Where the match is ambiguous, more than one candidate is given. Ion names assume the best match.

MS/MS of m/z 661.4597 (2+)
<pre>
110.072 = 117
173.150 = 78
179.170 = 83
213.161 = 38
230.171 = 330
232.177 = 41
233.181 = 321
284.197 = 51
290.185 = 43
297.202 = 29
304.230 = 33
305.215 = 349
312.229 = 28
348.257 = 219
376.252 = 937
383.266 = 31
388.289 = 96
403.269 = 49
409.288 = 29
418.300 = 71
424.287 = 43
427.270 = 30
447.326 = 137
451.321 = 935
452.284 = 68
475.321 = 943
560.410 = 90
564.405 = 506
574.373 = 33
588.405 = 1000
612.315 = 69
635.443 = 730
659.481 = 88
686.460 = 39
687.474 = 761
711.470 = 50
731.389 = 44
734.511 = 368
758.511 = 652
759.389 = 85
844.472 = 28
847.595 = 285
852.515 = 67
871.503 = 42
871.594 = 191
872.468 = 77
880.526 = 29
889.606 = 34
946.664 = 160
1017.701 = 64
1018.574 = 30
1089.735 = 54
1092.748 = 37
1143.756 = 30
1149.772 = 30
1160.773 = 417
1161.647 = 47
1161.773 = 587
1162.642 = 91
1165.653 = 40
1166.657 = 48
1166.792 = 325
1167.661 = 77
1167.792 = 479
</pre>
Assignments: 588.405 b3+, 475.321 b2+, 376.252 b1+, 451.321 y1+, 687.474 b4+, 635.443 y3+, 758.511 b5+, 564.405 y2+, 734.511 y4+, 305.215 intact tag, 847.595 y5+, 348.257 a1+, 871.594 b6+, 946.664 y6+, 447.326 a2+, 560.410 a3+, 659.481 a4+, 284.197 internal LVA, 213.161 internal VL, 383.266 internal VLVA, 312.229 internal VLV
Rank 1: [+304.2071]-AVLVALK[+304.2071], probability 98%
PTMs: a TMTpro tag on the N-terminus and a TMTpro tag on K7
Monoisotopic mass: 1320.8990 Da
Mass error: +4.4 ppm
Cleavages seen: 6 of 6
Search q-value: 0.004
Observed mass: 1320.905 Da
Residues the ladder does not order: none

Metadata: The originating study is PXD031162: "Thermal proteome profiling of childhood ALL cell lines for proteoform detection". The sample analysed here came from Homo sapiens. Conditions of this sample: material: cells; health: childhood B cell precursor acute lymphoblastic leukemia; extract: soluble protein after heat treatment; fraction: 56. Digestion: trypsin. Note that the data were acquired on Q Exactive HF with HCD fragmentation.